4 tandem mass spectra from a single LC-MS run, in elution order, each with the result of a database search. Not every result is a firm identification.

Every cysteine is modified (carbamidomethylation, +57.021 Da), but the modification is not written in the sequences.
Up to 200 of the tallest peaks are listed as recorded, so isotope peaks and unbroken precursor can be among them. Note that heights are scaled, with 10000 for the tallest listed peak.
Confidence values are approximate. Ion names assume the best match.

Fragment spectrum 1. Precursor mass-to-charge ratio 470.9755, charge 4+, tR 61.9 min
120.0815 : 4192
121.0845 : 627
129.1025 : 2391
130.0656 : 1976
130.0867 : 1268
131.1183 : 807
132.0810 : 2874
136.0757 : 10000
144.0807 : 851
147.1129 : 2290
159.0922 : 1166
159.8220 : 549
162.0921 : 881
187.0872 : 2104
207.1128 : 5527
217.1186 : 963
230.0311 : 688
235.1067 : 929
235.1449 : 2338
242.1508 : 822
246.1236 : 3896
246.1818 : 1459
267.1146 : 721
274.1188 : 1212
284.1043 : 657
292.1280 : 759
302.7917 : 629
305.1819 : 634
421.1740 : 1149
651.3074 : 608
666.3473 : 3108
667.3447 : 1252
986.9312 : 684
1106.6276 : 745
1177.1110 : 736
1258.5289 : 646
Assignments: no ion series assigned
Best candidate: no confident match
Neutral mass: 1879.873 Da

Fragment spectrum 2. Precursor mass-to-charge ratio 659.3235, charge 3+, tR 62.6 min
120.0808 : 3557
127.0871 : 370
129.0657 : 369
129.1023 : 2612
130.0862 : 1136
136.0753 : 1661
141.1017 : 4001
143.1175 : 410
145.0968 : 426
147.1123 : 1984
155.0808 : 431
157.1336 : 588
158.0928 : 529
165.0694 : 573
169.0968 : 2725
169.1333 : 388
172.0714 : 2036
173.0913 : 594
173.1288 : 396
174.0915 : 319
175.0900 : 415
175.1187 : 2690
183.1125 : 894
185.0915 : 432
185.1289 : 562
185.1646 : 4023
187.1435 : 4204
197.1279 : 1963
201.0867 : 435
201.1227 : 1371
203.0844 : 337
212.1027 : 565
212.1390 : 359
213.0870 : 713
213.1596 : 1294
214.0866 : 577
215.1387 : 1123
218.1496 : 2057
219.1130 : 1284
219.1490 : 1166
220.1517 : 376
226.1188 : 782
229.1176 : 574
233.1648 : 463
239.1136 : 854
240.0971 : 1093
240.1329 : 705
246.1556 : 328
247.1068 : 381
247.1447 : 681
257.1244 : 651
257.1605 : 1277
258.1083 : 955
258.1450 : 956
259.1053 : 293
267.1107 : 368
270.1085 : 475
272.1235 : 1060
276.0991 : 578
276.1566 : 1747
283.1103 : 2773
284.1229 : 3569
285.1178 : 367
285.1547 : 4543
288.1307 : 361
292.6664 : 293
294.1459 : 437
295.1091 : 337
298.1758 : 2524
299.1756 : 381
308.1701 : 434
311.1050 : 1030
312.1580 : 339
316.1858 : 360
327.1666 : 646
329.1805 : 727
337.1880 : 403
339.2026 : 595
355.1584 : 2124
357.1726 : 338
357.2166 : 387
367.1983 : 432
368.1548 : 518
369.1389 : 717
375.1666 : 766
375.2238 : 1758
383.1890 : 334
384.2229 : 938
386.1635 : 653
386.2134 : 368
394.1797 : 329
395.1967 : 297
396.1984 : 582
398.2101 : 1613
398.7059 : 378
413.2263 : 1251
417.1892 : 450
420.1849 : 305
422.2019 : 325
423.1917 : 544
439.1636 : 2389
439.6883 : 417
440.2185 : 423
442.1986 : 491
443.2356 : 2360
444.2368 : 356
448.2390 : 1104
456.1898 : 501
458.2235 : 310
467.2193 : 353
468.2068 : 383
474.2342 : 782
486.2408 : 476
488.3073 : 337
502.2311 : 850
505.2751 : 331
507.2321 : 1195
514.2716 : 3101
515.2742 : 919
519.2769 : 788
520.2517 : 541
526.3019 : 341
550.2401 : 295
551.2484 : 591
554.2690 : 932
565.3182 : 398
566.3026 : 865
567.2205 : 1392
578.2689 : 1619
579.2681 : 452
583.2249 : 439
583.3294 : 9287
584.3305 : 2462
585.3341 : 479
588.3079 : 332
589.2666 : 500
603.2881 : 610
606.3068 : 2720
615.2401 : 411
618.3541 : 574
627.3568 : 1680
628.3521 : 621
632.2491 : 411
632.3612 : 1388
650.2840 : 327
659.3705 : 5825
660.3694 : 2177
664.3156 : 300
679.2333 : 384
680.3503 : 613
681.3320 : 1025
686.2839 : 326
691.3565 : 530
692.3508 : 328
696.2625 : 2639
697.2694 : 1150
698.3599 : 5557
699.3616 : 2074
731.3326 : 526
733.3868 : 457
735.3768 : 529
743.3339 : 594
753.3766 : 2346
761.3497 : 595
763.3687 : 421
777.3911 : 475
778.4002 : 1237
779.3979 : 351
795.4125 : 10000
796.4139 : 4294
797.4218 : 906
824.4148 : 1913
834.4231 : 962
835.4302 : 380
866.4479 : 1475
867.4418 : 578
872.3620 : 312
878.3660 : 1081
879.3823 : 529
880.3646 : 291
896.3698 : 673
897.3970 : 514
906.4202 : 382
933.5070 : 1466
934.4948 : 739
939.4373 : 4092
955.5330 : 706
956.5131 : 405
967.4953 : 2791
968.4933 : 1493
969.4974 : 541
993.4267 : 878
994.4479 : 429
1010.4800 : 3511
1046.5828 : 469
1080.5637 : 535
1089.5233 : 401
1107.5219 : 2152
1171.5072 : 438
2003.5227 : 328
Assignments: no ion series assigned
Best candidate: none found
Neutral mass: 1974.949 Da

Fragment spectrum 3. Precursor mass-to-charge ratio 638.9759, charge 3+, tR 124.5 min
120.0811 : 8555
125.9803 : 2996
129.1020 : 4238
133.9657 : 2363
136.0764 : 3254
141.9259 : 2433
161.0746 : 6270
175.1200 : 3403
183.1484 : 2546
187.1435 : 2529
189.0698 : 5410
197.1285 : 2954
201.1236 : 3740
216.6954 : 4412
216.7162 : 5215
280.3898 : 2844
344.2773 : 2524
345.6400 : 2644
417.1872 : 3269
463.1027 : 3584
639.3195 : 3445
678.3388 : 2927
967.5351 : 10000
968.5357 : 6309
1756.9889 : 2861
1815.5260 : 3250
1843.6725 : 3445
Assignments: no ion series assigned
Best candidate: not identified
Neutral mass: 1913.906 Da

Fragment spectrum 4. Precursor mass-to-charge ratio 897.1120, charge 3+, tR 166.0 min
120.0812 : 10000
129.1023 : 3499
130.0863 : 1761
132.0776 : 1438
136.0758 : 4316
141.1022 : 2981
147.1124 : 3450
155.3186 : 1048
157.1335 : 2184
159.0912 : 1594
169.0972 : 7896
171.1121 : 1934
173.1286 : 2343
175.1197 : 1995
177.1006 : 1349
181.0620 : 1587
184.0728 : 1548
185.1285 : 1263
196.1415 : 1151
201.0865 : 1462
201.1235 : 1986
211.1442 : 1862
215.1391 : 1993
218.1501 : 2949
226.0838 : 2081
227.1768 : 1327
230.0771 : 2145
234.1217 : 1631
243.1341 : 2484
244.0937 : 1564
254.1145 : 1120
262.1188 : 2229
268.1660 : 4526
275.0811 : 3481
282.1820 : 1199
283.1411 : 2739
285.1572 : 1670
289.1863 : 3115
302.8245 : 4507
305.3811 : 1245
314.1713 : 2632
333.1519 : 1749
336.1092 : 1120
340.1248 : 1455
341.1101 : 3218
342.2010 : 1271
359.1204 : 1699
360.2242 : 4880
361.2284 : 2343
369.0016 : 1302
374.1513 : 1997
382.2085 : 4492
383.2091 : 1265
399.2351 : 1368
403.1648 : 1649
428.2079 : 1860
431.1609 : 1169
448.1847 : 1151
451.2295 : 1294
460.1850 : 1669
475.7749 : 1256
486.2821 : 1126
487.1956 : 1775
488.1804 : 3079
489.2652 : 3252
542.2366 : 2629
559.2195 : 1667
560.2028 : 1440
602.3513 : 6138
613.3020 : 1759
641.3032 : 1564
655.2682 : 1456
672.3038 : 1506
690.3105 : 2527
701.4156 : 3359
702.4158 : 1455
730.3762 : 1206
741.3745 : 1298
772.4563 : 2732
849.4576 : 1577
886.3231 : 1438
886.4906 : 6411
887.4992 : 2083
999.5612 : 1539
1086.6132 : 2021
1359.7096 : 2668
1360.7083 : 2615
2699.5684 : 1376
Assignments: no ion series assigned
Best candidate: not identified
Neutral mass: 2688.314 Da
A peptide near this m/z would explain some peaks: ENNFALPAVNCVGTDSINAVLEAAAK, 3+, precursor 896.78. Ions: y1 147.1124 | y2 218.1501 | b2 244.0937 | y3 289.1863 | y4 360.2242 | y5 489.2652 | y6 602.3513 | y7 701.4156 | y8 772.4563 | y11 1086.6132 | y14 1359.7096

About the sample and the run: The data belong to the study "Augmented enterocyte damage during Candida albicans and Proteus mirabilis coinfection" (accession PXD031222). The study covers Candida albicans and Proteus mirabilis HI4320. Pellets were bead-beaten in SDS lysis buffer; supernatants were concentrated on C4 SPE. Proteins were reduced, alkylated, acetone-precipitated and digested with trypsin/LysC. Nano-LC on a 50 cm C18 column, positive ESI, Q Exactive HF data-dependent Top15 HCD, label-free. Digest: trypsin. The data come from Q Exactive HF.